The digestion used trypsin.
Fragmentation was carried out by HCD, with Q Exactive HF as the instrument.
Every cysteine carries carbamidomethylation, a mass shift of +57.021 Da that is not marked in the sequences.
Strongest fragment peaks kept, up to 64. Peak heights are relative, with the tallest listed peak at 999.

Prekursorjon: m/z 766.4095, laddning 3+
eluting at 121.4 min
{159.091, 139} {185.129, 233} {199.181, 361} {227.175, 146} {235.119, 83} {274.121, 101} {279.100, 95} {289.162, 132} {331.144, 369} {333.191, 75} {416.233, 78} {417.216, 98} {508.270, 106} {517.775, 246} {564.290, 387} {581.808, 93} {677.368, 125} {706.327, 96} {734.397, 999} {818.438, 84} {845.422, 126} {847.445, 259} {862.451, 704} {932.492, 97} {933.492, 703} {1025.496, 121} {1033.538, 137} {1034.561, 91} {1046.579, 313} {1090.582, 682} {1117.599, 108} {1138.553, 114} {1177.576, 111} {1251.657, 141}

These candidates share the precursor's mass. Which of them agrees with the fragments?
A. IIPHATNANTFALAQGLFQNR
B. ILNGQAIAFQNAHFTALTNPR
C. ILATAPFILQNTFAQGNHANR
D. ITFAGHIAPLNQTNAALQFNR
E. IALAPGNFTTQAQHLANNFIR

(A)
For the b and y ions, the match counts are 14 for A, 1 for B, 2 for C, 6 for D and 2 for E.

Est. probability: 0.99
Ions assigned: AL internal 185.13 | a2 199.18 | b2 227.18 | PH internal 235.12 | y2 289.16 | y3 417.22 | b10-18^2 508.27 | y4 564.29 | b11-18^2 581.81 | y5 677.37 | y6 734.40 | b8 818.44 | y7-17 845.42 | y7 862.45 | b9 932.49 | y8 933.49 | b10 1033.54 | y9 1046.58 | y10 1117.60 | b12 1251.66